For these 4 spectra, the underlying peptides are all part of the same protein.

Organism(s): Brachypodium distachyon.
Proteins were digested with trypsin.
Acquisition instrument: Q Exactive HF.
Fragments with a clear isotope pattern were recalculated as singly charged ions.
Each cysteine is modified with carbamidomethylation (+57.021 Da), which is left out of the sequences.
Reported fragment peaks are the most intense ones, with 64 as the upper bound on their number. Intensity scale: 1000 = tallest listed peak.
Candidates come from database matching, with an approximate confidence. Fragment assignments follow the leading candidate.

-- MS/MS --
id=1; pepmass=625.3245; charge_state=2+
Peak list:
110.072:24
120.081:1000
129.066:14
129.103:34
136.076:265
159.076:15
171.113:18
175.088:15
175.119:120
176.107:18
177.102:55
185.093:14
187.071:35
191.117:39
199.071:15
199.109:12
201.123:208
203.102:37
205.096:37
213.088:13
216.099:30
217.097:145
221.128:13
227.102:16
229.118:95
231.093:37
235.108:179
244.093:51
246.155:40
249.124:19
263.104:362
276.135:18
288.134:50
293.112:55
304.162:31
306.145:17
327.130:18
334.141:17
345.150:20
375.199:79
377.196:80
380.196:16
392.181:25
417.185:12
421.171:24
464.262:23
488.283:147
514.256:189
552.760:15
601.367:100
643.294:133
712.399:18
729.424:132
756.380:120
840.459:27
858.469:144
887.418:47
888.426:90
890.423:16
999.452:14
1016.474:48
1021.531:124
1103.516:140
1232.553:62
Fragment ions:
175.12	y1
304.16	y2
375.20	y3
488.28	y4
601.37	y5
729.42	y6
858.47	y7
1021.53	y8
229.12	b2
392.18	b3
712.40	y6-NH3
840.46	y7-H2O
201.12	a2
421.17	int YEQ
136.08	imm. Y
Hits:
* DLYEQIIAER: high, 99%

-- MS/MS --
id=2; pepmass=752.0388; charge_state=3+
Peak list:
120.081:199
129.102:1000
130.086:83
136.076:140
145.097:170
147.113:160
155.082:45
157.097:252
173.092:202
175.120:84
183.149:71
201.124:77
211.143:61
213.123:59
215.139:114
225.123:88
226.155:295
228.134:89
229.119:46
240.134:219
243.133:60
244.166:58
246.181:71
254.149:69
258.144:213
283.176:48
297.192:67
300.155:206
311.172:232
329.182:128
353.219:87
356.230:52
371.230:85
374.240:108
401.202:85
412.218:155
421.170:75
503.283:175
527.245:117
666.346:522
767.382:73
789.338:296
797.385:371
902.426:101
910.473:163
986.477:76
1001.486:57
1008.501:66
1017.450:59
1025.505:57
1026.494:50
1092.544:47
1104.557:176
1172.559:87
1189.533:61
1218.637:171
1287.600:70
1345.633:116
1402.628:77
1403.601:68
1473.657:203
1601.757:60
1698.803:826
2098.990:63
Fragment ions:
147.11	y1
246.18	y2
374.24	y3
503.28	y4
666.35	y5
797.39	y6
910.47	y7
1025.51	y8
1172.56	y9
1287.60	y10
157.10	b2
258.14	b3
329.18	b4
130.09	y1-NH3
356.23	y3-H2O
240.13	b3-H2O
311.17	b4-H2O
129.10	a2
145.10	int TA-CO
155.08	int TA-H2O
173.09	int TA
201.12	int VT
226.16	int PK
228.13	int QV
229.12	int LD
297.19	int PKA
300.16	int ALD
401.20	int TALD
412.22	int DPKA
421.17	int YEQ
120.08	imm. F
136.08	imm. Y
Hits:
* GVTALDPKANDFDLMYEQVK: high, 99%

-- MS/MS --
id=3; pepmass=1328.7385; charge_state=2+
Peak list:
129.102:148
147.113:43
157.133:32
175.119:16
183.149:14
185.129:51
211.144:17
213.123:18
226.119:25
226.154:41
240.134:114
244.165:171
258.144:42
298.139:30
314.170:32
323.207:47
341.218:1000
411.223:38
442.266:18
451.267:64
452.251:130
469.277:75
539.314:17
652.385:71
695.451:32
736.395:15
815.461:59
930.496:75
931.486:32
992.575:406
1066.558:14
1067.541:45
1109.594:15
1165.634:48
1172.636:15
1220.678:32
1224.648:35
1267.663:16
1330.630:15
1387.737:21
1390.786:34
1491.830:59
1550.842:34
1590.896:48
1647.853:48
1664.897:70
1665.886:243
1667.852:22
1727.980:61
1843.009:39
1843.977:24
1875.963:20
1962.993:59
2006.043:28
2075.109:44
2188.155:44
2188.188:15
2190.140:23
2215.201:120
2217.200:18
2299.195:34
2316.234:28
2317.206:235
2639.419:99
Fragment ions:
147.11	y1
244.17	y2
341.22	y3
469.28	y4
695.45	y6
992.58	y9
1220.68	y11
1390.79	y13
1491.83	y14
1590.90	y15
1727.98	y16
2215.20	y20
185.13	b2
314.17	b3
442.27	b4
539.31	b5
815.46	b7
1066.56	b9
1165.63	b10
1664.90	b15
2075.11	b19
2188.19	b20
2316.23	b21
129.10	y1-H2O
226.15	y2-H2O
323.21	y3-H2O
451.27	y4-H2O
452.25	y4-NH3
1647.85	b15-NH3
2299.20	b21-NH3
157.13	a2
183.15	int PI-CO
211.14	int PI
226.12	int QP
240.13	int EK-H2O
258.14	int EK
298.14	int PAE
411.22	int PAEL
Hits:
* AIEKPIYNHVTGLLDPAELIQPPK: high, 99%

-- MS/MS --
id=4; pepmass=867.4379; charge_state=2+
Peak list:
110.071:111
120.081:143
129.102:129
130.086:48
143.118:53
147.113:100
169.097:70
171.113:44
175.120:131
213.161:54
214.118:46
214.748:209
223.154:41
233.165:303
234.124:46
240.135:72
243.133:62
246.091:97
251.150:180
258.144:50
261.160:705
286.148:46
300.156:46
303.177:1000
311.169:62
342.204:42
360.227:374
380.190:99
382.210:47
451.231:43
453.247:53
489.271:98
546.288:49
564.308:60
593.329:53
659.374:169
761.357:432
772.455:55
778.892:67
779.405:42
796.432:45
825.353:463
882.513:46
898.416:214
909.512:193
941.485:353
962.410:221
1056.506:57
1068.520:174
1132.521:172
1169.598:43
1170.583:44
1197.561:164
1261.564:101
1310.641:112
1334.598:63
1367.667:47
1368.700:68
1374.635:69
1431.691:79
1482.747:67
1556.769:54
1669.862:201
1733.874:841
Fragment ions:
175.12	y1
303.18	y2
825.35	y6
962.41	y7
1132.52	y9
1261.56	y10
1374.64	y11
261.16	b2
360.23	b3
659.37	b6
772.46	b7
909.51	b8
1431.69	b12
286.15	y2-NH3
761.36	y6-CH4SO
898.42	y7-CH4SO
1068.52	y9-CH4SO
1197.56	y10-CH4SO
1310.64	y11-CH4SO
233.17	a2
1733.87	prec
143.12	int GL-CO
171.11	int GL
213.16	int VI
223.15	int LH-CO
243.13	int IE
251.15	int LH
300.16	int IEG
342.20	int VIE
489.27	int FVIE
110.07	imm. H
120.08	imm. F
Hits:
* IFVIEGLHPM[+15.9949]YDQR: high, 99%

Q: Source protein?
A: Phosphoribulokinase (LOC100837995, I1ICV8).

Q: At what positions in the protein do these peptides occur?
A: GVTALDPKANDFDLMYEQVK (124-143), AIEKPIYNHVTGLLDPAELIQPPK (150-173), IFVIEGLHPMYDQR (174-187), DLYEQIIAER (385-394).

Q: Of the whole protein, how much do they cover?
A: Sequence coverage is 17% (68 of 404 residues).